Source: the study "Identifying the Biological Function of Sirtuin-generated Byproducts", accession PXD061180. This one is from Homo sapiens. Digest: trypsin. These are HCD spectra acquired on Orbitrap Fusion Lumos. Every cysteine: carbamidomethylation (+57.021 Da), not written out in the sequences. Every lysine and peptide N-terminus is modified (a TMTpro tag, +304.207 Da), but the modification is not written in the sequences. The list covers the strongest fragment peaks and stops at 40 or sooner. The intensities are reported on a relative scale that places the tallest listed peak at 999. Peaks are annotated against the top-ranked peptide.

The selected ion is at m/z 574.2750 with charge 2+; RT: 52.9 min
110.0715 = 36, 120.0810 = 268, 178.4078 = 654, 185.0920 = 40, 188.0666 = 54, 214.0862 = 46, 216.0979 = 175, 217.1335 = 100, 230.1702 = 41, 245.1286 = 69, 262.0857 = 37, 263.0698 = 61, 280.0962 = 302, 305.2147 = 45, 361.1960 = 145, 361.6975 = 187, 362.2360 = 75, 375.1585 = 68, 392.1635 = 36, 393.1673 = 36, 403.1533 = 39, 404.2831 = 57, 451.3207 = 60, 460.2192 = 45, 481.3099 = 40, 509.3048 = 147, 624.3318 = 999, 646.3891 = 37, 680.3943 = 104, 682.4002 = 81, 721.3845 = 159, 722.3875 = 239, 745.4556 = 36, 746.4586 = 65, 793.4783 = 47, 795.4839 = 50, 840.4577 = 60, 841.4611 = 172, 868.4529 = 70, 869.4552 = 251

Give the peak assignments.
y2+ +M[Oxidation]N: 280.0962
b1+ +G: 362.2360
b2+ +F: 509.3048
b3+ +D: 624.3318
b4+ +P: 721.3845
b5+ +F: 868.4529
y2-CH4SO+: 216.0979
y2-H2O+: 262.0857
y2-NH3+: 263.0698
y4-CH4SO+: 460.2192
a2+: 481.3099
a5+: 840.4577
int. PF-CO: 217.1335
int. PF: 245.1286
int. PFM[Oxidation]: 392.1635
F immonium: 120.0810
cleaved tag: 305.2147

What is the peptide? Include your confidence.
#1 GFDPFM[Oxidation]N - 98%

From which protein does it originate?
Putative small nuclear ribonucleoprotein G-like protein 15 (SNRPGP15, A8MWD9), residues 33 to 39; the same sequence is also encoded elsewhere (other genes: 1).

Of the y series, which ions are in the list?
y2.

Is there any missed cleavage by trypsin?
No site was missed.

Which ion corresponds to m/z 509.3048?
The peak at m/z 509.3048 belongs to b2+, i.e. the first 2 residues (GF), charge 1+.